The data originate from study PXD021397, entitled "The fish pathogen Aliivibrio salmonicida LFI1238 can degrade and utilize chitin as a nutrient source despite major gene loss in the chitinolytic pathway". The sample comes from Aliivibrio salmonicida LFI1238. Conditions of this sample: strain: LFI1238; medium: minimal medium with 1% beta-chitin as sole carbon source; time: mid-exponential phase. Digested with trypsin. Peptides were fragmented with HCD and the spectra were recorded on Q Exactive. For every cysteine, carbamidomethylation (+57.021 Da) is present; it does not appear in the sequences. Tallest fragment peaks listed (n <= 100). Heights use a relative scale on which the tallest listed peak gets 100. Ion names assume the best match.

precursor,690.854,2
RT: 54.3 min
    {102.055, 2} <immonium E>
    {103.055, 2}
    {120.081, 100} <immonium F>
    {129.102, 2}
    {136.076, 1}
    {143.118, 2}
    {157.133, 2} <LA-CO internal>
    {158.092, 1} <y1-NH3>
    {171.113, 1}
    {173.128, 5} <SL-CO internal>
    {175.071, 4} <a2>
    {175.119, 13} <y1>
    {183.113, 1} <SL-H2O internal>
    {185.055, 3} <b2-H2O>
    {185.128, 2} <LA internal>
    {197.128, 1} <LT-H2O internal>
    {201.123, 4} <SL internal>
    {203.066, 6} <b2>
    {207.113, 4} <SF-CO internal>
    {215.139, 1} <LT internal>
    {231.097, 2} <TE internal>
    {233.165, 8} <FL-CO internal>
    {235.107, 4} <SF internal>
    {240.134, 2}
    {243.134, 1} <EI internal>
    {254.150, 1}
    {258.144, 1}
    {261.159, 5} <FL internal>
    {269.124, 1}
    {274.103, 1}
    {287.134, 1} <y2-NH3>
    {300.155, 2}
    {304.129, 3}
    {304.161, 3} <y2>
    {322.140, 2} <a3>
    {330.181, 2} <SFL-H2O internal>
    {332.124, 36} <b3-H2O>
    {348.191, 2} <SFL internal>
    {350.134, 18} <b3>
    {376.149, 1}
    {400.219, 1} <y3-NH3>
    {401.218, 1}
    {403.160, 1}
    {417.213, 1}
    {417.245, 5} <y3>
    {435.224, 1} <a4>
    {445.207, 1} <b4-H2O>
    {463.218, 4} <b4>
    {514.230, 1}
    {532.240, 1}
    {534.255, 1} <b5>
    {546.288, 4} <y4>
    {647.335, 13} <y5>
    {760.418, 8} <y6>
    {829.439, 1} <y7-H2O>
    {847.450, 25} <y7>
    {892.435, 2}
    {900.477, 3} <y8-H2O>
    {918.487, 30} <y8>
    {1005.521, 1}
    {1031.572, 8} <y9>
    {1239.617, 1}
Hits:
1. DSFLASLTEIER (99%)
PTMs: none | Calculated monoisotopic mass: 1379.6933 Da | Cleavages seen: 10 of 11 | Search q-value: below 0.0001 | Protein: Stringent starvation protein A (sspA, B6ELJ0) | Location: 204-215 | Species: Aliivibrio salmonicida | Residues whose order the peaks leave open: D1-S2